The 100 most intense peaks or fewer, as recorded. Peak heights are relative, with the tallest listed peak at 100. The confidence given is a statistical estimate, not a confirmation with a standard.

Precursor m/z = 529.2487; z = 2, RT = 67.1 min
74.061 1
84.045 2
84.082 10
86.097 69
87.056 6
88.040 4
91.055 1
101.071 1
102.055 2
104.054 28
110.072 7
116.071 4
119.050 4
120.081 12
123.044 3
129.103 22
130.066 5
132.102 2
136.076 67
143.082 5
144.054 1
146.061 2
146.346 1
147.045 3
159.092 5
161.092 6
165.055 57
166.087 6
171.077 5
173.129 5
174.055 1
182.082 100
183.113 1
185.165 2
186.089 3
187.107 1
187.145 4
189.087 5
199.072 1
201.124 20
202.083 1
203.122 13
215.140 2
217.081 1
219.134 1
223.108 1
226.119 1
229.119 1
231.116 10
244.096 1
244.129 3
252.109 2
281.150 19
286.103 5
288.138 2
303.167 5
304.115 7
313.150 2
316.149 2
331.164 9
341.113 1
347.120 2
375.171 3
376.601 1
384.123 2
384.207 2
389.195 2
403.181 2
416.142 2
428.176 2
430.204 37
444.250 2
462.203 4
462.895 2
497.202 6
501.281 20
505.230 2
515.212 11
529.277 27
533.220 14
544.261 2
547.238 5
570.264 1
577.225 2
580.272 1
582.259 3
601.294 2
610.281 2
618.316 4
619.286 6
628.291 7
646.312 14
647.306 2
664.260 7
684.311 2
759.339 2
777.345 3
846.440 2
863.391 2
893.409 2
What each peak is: 86.097 [L/I immonium], 88.040 [D immonium], 104.054 [M immonium], 136.076 [Y immonium], 173.129 [a2], 182.082 [y1], 183.113 [b2-H2O], 201.124 [b2], 203.122 [internal VM-CO], 226.119 [internal SGV-H2O], 231.116 [internal VM], 244.129 [internal SGV], 281.150 [y2], 288.138 [internal GVM], 316.149 [b3], 331.164 [internal SSGV], 347.120 [internal DSSG], 375.171 [internal SGVM], 403.181 [b4], 547.238 [b6], 628.291 [b7-H2O], 646.312 [b7], 759.339 [b8-H2O], 777.345 [b8]
Peptide candidates:
1. ISDSSGVMVY, 0.99
PTMs: none
Elemental formula: C45H72N10O17S
Intensity explained: 50%
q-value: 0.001
Source protein: Dystrobrevin alpha (DTNA, Q9Y4J8)
Residues: 155-164
Order taken from the database: I1-S2, S5-G6

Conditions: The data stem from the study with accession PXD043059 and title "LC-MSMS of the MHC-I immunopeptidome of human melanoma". Organism(s): Homo sapiens. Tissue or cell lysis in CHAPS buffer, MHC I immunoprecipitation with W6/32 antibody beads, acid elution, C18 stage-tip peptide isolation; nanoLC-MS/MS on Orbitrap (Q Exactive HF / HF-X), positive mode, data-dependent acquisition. Enzyme: none (no digestion step).